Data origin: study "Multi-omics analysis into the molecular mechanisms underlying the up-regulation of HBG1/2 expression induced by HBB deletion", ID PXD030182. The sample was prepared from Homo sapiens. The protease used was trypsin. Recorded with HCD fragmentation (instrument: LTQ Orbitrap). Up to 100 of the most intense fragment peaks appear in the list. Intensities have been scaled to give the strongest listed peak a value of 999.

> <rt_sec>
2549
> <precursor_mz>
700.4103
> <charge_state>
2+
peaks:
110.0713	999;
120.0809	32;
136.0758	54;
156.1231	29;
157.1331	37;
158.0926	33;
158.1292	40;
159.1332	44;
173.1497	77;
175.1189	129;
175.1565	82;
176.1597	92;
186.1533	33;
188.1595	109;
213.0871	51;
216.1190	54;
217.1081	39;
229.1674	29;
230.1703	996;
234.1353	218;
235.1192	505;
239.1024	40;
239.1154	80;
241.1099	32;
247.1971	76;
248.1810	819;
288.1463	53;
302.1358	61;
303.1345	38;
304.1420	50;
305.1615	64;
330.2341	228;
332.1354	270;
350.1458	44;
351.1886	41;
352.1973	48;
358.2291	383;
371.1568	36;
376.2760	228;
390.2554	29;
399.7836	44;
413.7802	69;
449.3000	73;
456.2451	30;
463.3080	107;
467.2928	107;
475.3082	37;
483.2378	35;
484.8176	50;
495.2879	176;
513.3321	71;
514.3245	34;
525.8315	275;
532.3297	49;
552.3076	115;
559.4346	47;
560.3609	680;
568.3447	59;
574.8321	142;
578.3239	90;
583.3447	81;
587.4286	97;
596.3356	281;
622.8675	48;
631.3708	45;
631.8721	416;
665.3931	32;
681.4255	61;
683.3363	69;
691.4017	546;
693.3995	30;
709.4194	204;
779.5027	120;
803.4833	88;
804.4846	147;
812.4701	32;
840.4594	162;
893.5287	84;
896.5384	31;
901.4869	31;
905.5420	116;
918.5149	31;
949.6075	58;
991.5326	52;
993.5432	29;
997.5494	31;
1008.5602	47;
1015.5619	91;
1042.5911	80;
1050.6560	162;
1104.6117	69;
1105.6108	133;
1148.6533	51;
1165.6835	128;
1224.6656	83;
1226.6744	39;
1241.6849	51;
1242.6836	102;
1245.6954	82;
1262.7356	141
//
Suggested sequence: (+229.16)-QHTIMPSK(+229.16), 0.99
Mods: a TMT 6/10/11-plex tag on the N-terminus and a TMT 6/10/11-plex tag on K8
Chemical formula: C56[13C]8H108N14[15N]2O16S
Monoisotopic mass: 1398.8059 Da
Share of listed intensity explained: 44%
Protein: S-methyl-5'-thioadenosine phosphorylase (MTAP, Q13126)
Location: 64-71
Measured neutral mass: 1398.806 Da
Order not fixed by the main ion series: none
Ion assignments: 110.0713 -> imm. H, 230.1703 -> intact tag, 330.2341 -> a1, 352.1973 -> internal HTI, 358.2291 -> b1, 376.2760 -> y1, 463.3080 -> y2, 467.2928 -> a2, 483.2378 -> internal HTIM, 495.2879 -> b2, 560.3609 -> y3, 568.3447 -> a3, 578.3239 -> b3-H2O, 596.3356 -> b3, 681.4255 -> a4, 691.4017 -> y4, 709.4194 -> b4, 804.4846 -> y5, 812.4701 -> a5, 840.4594 -> b5, 1042.5911 -> y7